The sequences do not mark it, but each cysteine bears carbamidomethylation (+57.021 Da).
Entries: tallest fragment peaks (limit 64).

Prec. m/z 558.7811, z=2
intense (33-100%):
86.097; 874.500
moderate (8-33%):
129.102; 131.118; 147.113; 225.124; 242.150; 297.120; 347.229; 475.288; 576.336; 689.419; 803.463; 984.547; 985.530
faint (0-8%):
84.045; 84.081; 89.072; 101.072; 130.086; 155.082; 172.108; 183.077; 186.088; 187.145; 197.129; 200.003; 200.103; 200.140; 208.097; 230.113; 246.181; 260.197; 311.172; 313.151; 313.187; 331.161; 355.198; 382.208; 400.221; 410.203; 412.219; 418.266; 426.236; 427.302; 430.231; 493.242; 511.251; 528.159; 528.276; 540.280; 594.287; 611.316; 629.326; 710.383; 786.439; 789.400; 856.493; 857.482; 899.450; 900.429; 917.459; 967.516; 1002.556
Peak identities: y1 +K 147.113, y2 +L 260.197, y7 789.400, y8 +Q 917.459, b2 +AQ 200.103, y1-H2O 129.102, y1-NH3 130.086, y8-H2O 899.450, y8-NH3 900.429, b2-NH3 183.077, a2 172.108, immonium Q-NH3 84.045, immonium K-NH3 84.081, immonium L/I 86.097, immonium Q 101.072
Putative peptide: AQQDDADILK
Match confidence: fairly confident, 90%
Mods: none; Chemical formula: C46H77N13O19; Calculated mass: 1115.5459 Da; Precursor error: +1.6 ppm; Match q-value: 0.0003; Measured neutral mass: 1115.548 Da; Order not shown by the fragments: A1-Q2, D4-I8

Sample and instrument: Proteolytic enzyme: trypsin. Tandem mass spectra were obtained on Q Exactive.